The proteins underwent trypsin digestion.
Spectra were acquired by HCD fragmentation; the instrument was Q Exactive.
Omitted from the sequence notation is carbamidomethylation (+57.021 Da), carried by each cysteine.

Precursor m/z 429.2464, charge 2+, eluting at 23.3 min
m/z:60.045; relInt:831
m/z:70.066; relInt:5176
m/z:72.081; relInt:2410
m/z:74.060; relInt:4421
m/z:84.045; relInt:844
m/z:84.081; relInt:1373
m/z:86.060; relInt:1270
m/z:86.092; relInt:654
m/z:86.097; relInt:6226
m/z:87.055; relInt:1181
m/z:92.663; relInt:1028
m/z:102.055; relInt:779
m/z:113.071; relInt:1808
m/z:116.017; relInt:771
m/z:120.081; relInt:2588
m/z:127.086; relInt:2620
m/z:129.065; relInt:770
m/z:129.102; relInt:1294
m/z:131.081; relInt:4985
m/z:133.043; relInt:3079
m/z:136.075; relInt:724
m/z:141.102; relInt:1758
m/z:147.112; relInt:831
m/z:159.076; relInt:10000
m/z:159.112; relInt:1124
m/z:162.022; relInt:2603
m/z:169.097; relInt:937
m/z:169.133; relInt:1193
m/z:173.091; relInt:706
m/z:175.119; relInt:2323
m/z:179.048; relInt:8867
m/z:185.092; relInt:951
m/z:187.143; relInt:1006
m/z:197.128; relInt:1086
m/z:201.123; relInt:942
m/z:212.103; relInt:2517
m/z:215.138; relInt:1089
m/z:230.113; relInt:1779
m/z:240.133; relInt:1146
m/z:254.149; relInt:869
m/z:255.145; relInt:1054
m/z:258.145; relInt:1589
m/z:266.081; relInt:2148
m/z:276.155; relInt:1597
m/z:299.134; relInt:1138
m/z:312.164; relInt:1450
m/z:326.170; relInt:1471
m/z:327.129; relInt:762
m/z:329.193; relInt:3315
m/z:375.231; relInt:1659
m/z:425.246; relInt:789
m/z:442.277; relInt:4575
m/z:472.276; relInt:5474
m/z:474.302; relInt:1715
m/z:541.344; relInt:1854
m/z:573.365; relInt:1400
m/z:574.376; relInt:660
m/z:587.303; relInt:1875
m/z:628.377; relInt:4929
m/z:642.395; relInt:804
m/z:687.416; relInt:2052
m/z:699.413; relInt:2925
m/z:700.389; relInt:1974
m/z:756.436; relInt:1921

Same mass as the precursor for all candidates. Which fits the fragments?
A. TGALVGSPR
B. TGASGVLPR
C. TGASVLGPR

C fits best.

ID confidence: very strong
Labelled peaks: [(175.119, "y1 +R"), (329.193, "y3 +GP"), (442.277, "y4 +L"), (541.344, "y5 +V"), (628.377, "y6 +S"), (699.413, "y7 +A"), (756.436, "y8 +G"), (159.076, "b2 +TG"), (230.113, "b3 +A"), (255.145, "y2-NH3"), (312.164, "y3-NH3"), (425.246, "y4-NH3"), (212.103, "b3-H2O"), (299.134, "b4-H2O"), (74.060, "a1"), (131.081, "a2"), (129.065, "int GA"), (240.133, "int ASV-H2O"), (258.145, "int ASV"), (60.045, "Imm-S"), (70.066, "Imm-P"), (72.081, "Imm-V"), (86.097, "Imm-L/I")]